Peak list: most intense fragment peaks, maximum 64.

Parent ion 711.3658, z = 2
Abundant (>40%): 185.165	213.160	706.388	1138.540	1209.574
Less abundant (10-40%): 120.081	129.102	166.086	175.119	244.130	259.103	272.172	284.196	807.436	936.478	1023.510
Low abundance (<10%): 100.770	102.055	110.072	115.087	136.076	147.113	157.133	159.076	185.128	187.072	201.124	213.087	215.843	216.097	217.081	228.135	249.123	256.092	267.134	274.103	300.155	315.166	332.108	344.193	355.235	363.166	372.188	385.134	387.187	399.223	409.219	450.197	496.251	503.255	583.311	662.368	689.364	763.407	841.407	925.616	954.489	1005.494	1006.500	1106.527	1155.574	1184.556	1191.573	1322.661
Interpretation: VLADSETPLSAYR (firm, 99%)
Mods: none; Chemical formula: C62H100N16O22; Monoisotopic mass: 1420.7198 Da; Matched intensity: 75%; Bond coverage: 10 of 12; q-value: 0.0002; From protein: Anthranilate synthase component 1 (trpE, P9WFX3); Position in protein: 30-42
Peak identities:
  175.119 y1
  409.219 y3
  496.251 y4
  706.388 y6
  807.436 y7
  936.478 y8
  1023.510 y9
  1138.540 y10
  1209.574 y11
  1322.661 y12
  213.160 b2
  284.196 b3
  399.223 b4
  689.364 y6-NH3
  1005.494 y9-H2O
  503.255 y9-H2O++
  1191.573 y11-H2O
  185.165 a2
  157.133 int(LA-CO)
  159.076 int(SA)
  185.128 int(LA)
  187.072 int(AD)
  201.124 int(LS)
  217.081 int(SE)
  256.092 int(ADS-H2O)
  274.103 int(ADS)
  300.155 int(LAD)
  332.108 int(DSE)
  387.187 int(LADS)
  102.055 imm E
  136.076 imm Y
  1006.500 y9-H2O 13C

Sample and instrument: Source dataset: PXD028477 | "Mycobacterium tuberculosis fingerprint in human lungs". The study covers Homo sapiens and Mycobacterium tuberculosis H37Rv. The sample: material: exhaled breath condensate; extract: total protein, trypsin digest. Digestion of the proteins employed trypsin. For these measurements the instrument was Q Exactive HF-X.